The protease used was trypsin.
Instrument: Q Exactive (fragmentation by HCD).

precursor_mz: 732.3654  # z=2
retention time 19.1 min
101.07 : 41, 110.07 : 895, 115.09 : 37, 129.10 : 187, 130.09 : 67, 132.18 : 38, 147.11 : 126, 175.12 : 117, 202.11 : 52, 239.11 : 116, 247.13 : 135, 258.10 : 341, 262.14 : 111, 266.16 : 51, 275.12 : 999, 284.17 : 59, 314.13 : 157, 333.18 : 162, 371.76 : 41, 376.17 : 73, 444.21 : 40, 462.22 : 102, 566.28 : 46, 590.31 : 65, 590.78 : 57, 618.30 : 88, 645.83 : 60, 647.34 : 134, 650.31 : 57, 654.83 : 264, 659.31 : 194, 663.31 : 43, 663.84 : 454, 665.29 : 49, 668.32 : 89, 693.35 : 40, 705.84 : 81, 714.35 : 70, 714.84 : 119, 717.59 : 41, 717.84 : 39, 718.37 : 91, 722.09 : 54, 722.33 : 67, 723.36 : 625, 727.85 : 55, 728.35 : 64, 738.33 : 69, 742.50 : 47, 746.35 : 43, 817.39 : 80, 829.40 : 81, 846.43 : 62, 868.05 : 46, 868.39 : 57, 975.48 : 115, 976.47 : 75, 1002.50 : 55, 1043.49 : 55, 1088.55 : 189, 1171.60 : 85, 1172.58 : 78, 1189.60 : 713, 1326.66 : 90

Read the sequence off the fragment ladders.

With a charge of 2+, the precursor at m/z 732.3654 amounts to 1462.716 Da as a neutral molecule.

The y series is read from the C-terminus and starts from water plus a proton (19.018):
y1 147.11: +128.09 = K
y2 262.14: +115.03 = D
y3 333.18: +71.04 = A
y4 462.22: +129.04 = E
y5 590.31: +128.09 = K
y6 647.34: +57.03 = G
y7 718.37: +71.03 = A
y8 846.43: +128.06 = Q
y10 1088.55: +242.12 = possibly E + L/I, or K + N, or N + Q
y11 1189.60: +101.05 = T
y12 1326.66: +137.06 = H
Step from the final y ion to the whole peptide (MH+): 137.06 = H

Start at 1.007 (a proton) and follow the b series from the N-terminus:
b2 275.12: +274.11 = perhaps H + H
b3 376.17: +101.05 = T
b5 618.30: +242.13 = possibly E + L/I, or K + N
b6 746.35: +128.05 = Q
b7 817.39: +71.04 = A
b9 1002.50: +185.11 = possibly G + K

So far the sequence reads HHT<242.13>QAGKEADK, with masses in place of the unread parts.

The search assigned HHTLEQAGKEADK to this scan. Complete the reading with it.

The gap of 242.13 is LE, calculated 242.127.
Total: 1462.716 Da calculated, 1462.716 Da from the precursor.

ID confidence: very strong
Peak annotations: 101.07 -> immonium Q, 110.07 -> immonium H, 129.10 -> y1-H2O, 130.09 -> y1-NH3, 147.11 -> y1, 239.11 -> internal HT, 247.13 -> a2, 262.14 -> y2, 275.12 -> b2, 333.18 -> y3, 376.17 -> b3, 444.21 -> y4-H2O, 462.22 -> y4, 566.28 -> b10²⁺, 590.31 -> y5, 618.30 -> b5, 647.34 -> y6, 650.31 -> b12-H2O²⁺, 654.83 -> y12-H2O²⁺, 659.31 -> b12²⁺, 663.84 -> y12²⁺, 718.37 -> y7, 723.36 -> precursor-H2O²⁺, 728.35 -> b6-H2O, 746.35 -> b6, 817.39 -> b7, 829.40 -> y8-NH3, 846.43 -> y8, 1002.50 -> b9, 1088.55 -> y10, 1171.60 -> y11-H2O, 1172.58 -> y11-NH3, 1189.60 -> y11, 1326.66 -> y12